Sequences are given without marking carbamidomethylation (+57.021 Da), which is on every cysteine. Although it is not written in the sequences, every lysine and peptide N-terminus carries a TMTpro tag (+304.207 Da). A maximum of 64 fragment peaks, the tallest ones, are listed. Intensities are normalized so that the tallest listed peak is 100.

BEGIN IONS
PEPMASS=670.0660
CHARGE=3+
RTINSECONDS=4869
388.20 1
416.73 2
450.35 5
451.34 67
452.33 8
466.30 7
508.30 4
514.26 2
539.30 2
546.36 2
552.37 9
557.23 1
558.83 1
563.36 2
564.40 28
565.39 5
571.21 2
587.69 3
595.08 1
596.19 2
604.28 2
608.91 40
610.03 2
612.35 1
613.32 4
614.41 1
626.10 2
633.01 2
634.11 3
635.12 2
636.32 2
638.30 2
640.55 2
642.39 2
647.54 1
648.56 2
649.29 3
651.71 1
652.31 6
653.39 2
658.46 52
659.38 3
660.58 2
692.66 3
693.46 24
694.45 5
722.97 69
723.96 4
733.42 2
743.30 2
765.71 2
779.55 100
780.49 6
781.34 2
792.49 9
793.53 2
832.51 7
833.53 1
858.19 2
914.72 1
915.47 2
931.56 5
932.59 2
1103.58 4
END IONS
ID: AEEVVVGDLVEIK
Conf.: very high, 99%
Modifications: only the fixed ones; Explained intensity: 82%; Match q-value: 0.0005; Observed mass: 2007.176 Da; Cleavage: one end was not made by the enzyme; Order taken from the database: A1-V5, G7-D8
Peak labels: 451.34 -> y1 +K, 564.40 -> y2 +I, 693.46 -> y3 +E, 792.49 -> y4 +V, 539.30 -> y7 2+ +GDL, 832.51 -> b5, 931.56 -> b6 +V, 466.30 -> b6 2+, 1103.58 -> b8 +GD, 552.37 -> b8 2+, 608.91 -> b9 2+ +L, 658.46 -> b10 2+ +V, 722.97 -> b11 2+ +E, 779.55 -> b12 2+ +I, 452.33 -> y1 isotope, 565.39 -> y2 isotope, 694.45 -> y3 isotope, 793.53 -> y4 isotope, 833.53 -> b5 isotope, 932.59 -> b6 isotope

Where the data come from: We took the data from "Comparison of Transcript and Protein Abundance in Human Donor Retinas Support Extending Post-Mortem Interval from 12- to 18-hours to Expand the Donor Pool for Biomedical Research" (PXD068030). Source organism: Homo sapiens. Conditions of this sample: material: retina (macular punch inferior to fovea); mixed in multiplex: post-mortem interval 12 h and 18 h, 7 donors; fraction: high pH fraction 22% acetonitrile. Digestion protease: trypsin. The peptide ions were fragmented by CID; the mass spectrometer was Orbitrap Eclipse. The fragment scans are low resolution (about ±0.5 m/z).